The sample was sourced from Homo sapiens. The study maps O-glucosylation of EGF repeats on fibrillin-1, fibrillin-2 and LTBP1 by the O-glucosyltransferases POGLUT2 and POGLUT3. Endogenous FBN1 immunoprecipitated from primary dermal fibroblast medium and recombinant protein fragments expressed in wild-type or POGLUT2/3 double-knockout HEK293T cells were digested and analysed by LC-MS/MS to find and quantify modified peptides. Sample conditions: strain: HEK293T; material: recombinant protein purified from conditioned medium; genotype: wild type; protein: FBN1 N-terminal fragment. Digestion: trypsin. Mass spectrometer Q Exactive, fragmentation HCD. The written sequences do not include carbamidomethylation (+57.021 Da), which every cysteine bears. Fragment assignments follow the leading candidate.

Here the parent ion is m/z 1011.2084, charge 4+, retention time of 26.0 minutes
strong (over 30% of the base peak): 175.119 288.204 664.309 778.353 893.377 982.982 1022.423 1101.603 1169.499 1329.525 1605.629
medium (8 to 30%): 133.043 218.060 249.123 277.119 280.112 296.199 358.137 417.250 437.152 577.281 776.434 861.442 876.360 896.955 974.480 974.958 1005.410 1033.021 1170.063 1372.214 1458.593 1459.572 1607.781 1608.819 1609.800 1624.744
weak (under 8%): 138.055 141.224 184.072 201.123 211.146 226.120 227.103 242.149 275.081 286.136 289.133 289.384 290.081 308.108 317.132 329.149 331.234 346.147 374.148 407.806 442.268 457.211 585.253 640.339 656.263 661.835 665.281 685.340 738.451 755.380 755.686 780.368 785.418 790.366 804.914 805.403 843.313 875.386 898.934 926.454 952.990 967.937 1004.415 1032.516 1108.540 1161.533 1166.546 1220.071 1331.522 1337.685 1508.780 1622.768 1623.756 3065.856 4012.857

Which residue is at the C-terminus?
R (arginine).

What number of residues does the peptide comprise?
35 residues.

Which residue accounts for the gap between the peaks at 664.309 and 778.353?
The distance between the peaks is 114.044, which fits the residue mass of asparagine (N), 114.043.

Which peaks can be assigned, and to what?
175.119	y1
288.204	y2
417.250	y3
577.281	y4
664.309	y5
778.353	y6
893.377	y7
1022.423	y8
1169.499	y9
585.253	y9++
1329.525	y10
1605.629	y12
201.123	b2
442.268	b4
1508.780	b13
861.442	b15++
896.955	b16++
982.982	b18++
1032.516	b19++
876.360	y7-NH3
1004.415	y8-H2O
1005.410	y8-NH3
656.263	y10-H2O++
296.199	b3-H2O
640.339	b6-NH3
974.480	b18-NH3++
218.060	int. GC
242.149	int. LQ
249.123	int. FE-CO
275.081	int. GCG
277.119	int. FE
280.112	int. CF-CO
290.081	int. EC
308.108	int. CF
317.132	int. VGC
329.149	int. GDVG
358.137	int. NAGD
374.148	int. VGCG
437.152	int. FEC
133.043	imm C(cam)

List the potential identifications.
LSLQNTAEIQHCLVNAGDVGCGVFECFEN(+0.98)NSCEIR 95%; else LSLQNTAEIQHCLVNAGDVGCGVFECFENN(+0.98)SCEIR 5%

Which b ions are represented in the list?
b2, b4, b13, b15, b16, b18 and b19.